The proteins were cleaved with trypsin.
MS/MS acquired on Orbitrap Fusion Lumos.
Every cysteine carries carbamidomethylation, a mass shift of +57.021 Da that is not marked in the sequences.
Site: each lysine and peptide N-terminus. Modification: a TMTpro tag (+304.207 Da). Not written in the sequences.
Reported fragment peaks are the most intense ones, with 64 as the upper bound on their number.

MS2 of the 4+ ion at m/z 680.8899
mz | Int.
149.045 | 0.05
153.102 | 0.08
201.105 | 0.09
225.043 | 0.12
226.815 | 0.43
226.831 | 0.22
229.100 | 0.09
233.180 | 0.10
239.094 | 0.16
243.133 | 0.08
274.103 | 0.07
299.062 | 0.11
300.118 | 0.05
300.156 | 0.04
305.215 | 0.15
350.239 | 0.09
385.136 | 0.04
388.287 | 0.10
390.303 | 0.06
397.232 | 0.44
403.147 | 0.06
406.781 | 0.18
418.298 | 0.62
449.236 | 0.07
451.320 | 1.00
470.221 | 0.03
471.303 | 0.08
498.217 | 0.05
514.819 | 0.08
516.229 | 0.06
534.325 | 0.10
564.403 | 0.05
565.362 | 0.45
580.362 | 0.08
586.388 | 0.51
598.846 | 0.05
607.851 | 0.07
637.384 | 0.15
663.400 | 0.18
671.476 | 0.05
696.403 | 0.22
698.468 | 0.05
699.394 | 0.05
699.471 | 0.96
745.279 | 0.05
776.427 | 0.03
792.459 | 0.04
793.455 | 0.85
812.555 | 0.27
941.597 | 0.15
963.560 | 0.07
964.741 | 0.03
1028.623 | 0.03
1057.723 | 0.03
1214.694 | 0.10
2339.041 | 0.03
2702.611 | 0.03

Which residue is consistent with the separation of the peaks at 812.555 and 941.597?
Observed difference: 129.042. Matching residue: glutamate (E). Residue mass: 129.043.

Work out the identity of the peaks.
mz,ion
201.11,int PM-CO
229.10,int PM
243.13,int IE
274.10,int ESG
300.16,int GEL
305.22,tag ion
390.30,a1
397.23,y4²⁺
403.15,int ESGE
418.30,b1
451.32,y1
565.36,y2
586.39,b3
671.48,a4
696.40,y3
699.47,b4
776.43,y4-NH3
793.46,y4
812.56,b5
941.60,b6
963.56,y6
1028.62,b7
1214.69,b9

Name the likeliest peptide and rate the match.
IPALIESGELESTIGLPMNK (confident, 99%)

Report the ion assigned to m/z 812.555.
m/z 812.555 is identified as b5, representing the first 5 residues (IPALI), charge 1+.

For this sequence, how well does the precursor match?
Calculated m/z: 680.8905; error: -0.8 ppm.

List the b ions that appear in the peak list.
b1, b3, b4, b5, b6, b7 and b9.

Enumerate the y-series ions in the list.
y1, y2, y3, y4 and y6.